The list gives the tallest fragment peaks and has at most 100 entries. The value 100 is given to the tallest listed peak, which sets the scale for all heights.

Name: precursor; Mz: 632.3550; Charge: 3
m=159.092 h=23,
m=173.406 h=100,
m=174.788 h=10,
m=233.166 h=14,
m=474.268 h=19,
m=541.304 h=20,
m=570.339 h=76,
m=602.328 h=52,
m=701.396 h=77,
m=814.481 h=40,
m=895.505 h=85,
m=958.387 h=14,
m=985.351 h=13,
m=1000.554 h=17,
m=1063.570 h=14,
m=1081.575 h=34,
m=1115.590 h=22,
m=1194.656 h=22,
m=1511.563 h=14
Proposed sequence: RAGTAIPLDWLVQELGR
Chance of being right: 90%
Modified residues: none
Precursor error: +0.4 ppm
Explained intensity: 72%
Bond coverage: 7 of 16
Species: Ferrimicrobium acidiphilum
Measured neutral mass: 1894.043 Da
Order not fixed by the main ion series: R1-I6, P7-L8, E14-R17
Fragment annotation: b9 at 895.51; y6 at 701.40; b6 at 570.34; y5 at 602.33; y7 at 814.48; b10 at 1081.58; imm(W) at 159.09; y9 at 1115.59; b11 at 1194.66; y4 at 474.27; y8 at 1000.55; b10-H2O at 1063.57

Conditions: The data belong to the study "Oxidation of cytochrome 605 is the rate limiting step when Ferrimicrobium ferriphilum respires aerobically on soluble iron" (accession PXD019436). Taxon: Ferrimicrobium acidiphilum DSM 19497. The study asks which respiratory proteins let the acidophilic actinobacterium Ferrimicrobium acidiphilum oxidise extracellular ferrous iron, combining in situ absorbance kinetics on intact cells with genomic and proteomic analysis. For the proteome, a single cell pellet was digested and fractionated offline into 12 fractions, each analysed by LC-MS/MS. Sample conditions: strain: DSM 19497; material: cells. Peptides were generated by digestion with trypsin. These are HCD spectra acquired on Orbitrap Fusion.